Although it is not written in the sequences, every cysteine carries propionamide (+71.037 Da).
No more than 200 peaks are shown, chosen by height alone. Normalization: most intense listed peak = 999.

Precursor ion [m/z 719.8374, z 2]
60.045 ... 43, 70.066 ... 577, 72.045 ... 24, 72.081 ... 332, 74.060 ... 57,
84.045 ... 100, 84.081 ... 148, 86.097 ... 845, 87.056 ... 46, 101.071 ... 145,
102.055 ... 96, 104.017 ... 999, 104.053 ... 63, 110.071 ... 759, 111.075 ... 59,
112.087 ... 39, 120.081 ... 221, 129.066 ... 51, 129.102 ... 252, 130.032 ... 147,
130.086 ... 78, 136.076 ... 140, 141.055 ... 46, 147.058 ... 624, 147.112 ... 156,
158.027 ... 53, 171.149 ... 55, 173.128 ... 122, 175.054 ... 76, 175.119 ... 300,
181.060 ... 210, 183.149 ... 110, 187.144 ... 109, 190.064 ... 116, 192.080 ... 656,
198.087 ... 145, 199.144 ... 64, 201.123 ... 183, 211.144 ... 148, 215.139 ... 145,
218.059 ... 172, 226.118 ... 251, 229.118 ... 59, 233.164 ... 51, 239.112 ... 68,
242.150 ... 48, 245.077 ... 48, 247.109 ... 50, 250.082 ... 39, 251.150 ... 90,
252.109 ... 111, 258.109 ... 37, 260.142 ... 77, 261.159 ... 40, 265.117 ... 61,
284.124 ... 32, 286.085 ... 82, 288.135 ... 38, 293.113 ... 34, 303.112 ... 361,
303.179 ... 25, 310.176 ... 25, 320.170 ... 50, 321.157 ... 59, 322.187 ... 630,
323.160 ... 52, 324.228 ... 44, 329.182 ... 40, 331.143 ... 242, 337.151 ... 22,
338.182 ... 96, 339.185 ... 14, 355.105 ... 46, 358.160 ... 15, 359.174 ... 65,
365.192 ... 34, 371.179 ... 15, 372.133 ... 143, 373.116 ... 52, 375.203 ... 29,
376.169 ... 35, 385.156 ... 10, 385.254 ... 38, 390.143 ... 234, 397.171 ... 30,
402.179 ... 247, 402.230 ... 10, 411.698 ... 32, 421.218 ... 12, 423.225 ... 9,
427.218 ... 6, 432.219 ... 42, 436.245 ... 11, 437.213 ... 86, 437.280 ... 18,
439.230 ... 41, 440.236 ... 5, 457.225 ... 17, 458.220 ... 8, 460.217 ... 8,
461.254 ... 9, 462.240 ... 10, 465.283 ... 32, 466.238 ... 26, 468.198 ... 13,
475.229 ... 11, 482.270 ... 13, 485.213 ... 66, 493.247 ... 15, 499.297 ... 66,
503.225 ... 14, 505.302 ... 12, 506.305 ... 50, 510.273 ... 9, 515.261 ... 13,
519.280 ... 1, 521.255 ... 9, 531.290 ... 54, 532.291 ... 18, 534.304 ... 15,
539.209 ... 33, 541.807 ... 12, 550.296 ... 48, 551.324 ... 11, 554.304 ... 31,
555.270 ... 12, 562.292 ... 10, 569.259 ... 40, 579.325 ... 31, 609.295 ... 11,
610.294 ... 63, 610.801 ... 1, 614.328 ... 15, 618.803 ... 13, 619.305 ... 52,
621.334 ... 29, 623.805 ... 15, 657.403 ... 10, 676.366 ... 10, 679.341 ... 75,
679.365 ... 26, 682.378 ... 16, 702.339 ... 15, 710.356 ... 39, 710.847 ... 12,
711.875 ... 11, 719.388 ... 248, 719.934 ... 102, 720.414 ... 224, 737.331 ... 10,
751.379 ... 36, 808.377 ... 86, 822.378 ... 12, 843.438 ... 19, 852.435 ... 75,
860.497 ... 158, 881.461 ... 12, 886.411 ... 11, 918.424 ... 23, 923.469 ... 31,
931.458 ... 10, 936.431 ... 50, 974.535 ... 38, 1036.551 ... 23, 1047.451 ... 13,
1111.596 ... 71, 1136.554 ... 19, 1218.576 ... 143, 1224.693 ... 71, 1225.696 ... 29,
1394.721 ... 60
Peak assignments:
m/z 86.097: imm(L/I)
m/z 322.187: y2+
m/z 147.058: a1+
m/z 303.112: b2+
m/z 175.119: y1+
m/z 390.143: b3+
m/z 120.081: imm(F)
m/z 101.071: imm(Q)
m/z 372.133: b3-H2O+
m/z 84.045: imm(E-H2O)
m/z 102.055: imm(E)
m/z 437.213: y3+
m/z 808.377: y6+
m/z 286.085: b2-NH3+
m/z 679.341: y5+
m/z 485.213: b4-H2O+
m/z 373.116: b3-NH3+
m/z 936.431: y7+
m/z 550.296: y4+
m/z 60.045: imm(S)
m/z 329.182: internal-QSL
m/z 112.087: imm(R-NH3)
m/z 918.424: y7-H2O+
m/z 1136.554: y9+
m/z 358.160: internal-ELD
m/z 623.805: y10-H2O++
m/z 503.225: b4+
m/z 475.229: a4+
Putative peptide: CQSLQEELDFR
Chance of being right: 99%
Next best: none found
Modifications: only the fixed ones
Precursor error: +3.1 ppm
Explained intensity: 29%
Backbone bonds with an ion: 9 of 10
From protein: Lamin-B2 (LMNB2, Q03252)
Protein positions: 212-222
Measured neutral mass: 1437.660 Da
Order not fixed by the main ion series: C1-Q2

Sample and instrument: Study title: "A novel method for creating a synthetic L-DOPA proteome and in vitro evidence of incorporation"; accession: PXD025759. Sample species: Homo sapiens. The sample: strain: SH-SY5Y; material: cell lysate tryptic digest (pooled, untreated cells); treatment: none (unconverted control digest); dose: none. The digestion used trypsin. Which instrument? Q Exactive.